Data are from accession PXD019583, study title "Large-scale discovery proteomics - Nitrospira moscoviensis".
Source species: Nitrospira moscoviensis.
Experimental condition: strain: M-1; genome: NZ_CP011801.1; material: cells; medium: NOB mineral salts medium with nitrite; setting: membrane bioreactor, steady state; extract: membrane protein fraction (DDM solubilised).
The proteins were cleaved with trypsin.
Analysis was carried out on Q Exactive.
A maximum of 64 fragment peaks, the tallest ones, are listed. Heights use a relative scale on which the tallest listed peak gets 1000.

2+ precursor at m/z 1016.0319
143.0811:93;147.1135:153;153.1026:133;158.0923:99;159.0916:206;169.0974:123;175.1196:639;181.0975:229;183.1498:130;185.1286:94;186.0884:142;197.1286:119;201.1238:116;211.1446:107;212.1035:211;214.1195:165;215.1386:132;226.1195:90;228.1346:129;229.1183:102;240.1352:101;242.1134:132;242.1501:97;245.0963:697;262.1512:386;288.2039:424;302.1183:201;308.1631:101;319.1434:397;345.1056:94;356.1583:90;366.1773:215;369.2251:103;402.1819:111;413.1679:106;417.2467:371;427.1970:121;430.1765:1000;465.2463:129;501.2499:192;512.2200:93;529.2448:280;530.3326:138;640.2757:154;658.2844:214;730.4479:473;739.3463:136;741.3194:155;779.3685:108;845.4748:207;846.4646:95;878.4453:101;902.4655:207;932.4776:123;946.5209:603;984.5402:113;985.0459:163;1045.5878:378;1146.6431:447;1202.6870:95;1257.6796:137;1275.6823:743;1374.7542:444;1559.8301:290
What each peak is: y1 = 175.1196, y2 = 288.2039, y3 = 417.2467, y4 = 530.3326, y6 = 730.4479, y7 = 845.4748, y8 = 946.5209, y9 = 1045.5878, y10 = 1146.6431, y11 = 1275.6823, y12 = 1374.7542, y14 = 1559.8301, y16++ = 902.4655, b2 = 228.1346, b5 = 529.2448, y1-NH3 = 158.0923, y11-H2O = 1257.6796, b3-NH3 = 308.1631, b5-CH4SO = 465.2463, b5-NH3 = 512.2200, b6-NH3 = 640.2757, b7-NH3 = 739.3463, a5 = 501.2499, internal GQ = 186.0884, internal VP = 197.1286, internal TV = 201.1238, internal VE = 229.1183, internal PM(ox) = 245.0963, internal PM(ox)G = 302.1183, internal PM(ox)GQ = 430.1765, internal PM(ox)GQVE = 658.2844
Matches:
- QVPM(ox)GQVETVTDSLIELR (confidence 0.99)
Modified residues: oxidation on M4
Formula: C86H147N23O31S
Bond coverage: 14 of 17
Source protein: Putative Quinol-cytochrome c reductase, FeS subunit, modulated with PRC-barrel (Modular protein) (NITMOv2_0734, A0A0K2G8A8)
Position in protein: 47-64
Stretches of unproven order: Q1-V2, P3-M4, S13-L14